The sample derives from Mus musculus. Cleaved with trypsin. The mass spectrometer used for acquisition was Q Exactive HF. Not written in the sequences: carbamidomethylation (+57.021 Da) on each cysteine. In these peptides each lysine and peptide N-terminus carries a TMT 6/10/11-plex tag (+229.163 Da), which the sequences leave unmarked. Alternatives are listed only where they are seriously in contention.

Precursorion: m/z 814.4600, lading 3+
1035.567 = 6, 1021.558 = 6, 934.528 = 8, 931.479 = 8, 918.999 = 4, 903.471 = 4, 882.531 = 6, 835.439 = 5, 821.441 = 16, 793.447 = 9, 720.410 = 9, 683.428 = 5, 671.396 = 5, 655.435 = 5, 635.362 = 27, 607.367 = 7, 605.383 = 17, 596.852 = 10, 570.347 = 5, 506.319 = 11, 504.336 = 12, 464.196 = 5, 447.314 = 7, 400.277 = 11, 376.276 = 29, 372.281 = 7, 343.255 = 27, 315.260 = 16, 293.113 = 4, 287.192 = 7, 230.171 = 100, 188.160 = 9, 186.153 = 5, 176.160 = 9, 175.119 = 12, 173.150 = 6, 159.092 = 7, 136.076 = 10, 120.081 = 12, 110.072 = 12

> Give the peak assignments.
m/z 376.276: y1
m/z 447.314: y2
m/z 504.336: y3
m/z 605.383: y4
m/z 720.410: y5
m/z 835.439: y6
m/z 596.852: y7²⁺
m/z 343.255: b1
m/z 506.319: b2
m/z 635.362: b3
m/z 821.441: b4
m/z 934.528: b5
m/z 1021.558: b6
m/z 918.999: b11²⁺
m/z 315.260: a1
m/z 607.367: a3
m/z 793.447: a4
m/z 293.113: int. YE
m/z 136.076: imm Y
m/z 159.092: imm W
m/z 230.171: tag ion

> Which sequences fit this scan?
1. LYEWISIDKDDTGAK, very high

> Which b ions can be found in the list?
b1, b2, b3, b4, b5, b6 and b11.